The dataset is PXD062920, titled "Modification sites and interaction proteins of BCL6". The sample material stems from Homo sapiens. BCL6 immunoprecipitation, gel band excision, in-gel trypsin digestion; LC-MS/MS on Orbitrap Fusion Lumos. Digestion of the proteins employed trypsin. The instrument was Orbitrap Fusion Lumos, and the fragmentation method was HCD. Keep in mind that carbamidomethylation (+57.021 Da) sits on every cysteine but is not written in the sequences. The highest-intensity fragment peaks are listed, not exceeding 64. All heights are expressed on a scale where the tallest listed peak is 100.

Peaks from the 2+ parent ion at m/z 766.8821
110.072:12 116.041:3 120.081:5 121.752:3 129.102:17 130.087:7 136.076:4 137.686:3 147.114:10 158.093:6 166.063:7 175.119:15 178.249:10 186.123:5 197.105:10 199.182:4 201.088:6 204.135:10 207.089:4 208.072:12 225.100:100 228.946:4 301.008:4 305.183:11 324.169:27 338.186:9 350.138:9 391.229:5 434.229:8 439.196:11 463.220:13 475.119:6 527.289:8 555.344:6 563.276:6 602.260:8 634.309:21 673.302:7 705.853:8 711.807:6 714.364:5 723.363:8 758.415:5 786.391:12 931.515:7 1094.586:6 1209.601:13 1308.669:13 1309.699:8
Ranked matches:
1. SHVDYALIAEETGK 99%
Modifications: none; Calculated monoisotopic mass: 1531.7518 Da; Precursor error: -1.4 ppm; Share of listed intensity explained: 73%; Bonds covered: 13 of 13; Source protein: Acyl-CoA dehydrogenase family member 11 (ACAD11, Q709F0); Residues: 445-458; Neutral mass: 1531.750 Da; Order not shown by the fragments: none
Peaks accounted for: 147.11 y1+, 204.14 y2+, 305.18 y3+, 434.23 y4+, 563.28 y5+, 634.31 y6+, 931.52 y9+, 1094.59 y10+, 1209.60 y11+, 1308.67 y12+, 723.36 y13++, 225.10 b2+, 324.17 b3+, 439.20 b4+, 602.26 b5+, 673.30 b6+, 786.39 b7+, 129.10 y1-H2O+, 130.09 y1-NH3+, 186.12 y2-H2O+, 714.36 y13-H2O++, 207.09 b2-H2O+, 197.11 a2+, 201.09 int. AE, 350.14 int. DYA, 463.22 int. DYAL, 110.07 Imm-H, 136.08 Imm-Y